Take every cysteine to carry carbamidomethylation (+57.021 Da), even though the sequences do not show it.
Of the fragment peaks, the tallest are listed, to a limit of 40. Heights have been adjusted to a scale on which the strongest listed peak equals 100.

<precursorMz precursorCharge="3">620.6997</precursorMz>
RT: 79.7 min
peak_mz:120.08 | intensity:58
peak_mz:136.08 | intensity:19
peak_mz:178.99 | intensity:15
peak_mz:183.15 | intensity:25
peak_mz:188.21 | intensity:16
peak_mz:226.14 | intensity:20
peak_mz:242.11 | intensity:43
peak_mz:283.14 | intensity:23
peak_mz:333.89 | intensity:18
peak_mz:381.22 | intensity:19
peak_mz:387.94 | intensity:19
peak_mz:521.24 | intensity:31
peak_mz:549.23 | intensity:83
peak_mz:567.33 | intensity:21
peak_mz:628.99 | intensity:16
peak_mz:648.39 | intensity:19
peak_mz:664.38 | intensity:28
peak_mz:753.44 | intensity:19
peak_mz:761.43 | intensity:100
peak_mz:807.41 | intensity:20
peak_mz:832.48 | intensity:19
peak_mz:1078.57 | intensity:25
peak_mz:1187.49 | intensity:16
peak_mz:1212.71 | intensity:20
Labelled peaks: 567.33 y5, 664.38 y6 +P, 761.43 y7 +P, 381.22 y7++, 832.48 y8 +A, 1212.71 y12, 753.44 y15++ +PPV, 242.11 b3 +SGP
Putative peptide: SGPLPPVPLGIAPPPPTPR
Probability: 0.90
Modified residues: none
Formula: C88H142N22O22
Theoretical neutral mass: 1859.0669 Da
Mass error: +5.6 ppm
Matched intensity: 39%
Backbone bonds with an ion: 7 of 18
Organism: Homo sapiens
Observed mass: 1859.077 Da

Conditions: The sample comes from Homo sapiens. Sample conditions: material: hemodialysis membrane eluate; clinical group: end stage renal disease; treatment: hemodialysis; extract: chaotropic buffer elution; time: day 5; method: Orbitrap Exploris 480 with FAIMS. Digest: trypsin. The technique used to fragment the peptides was HCD.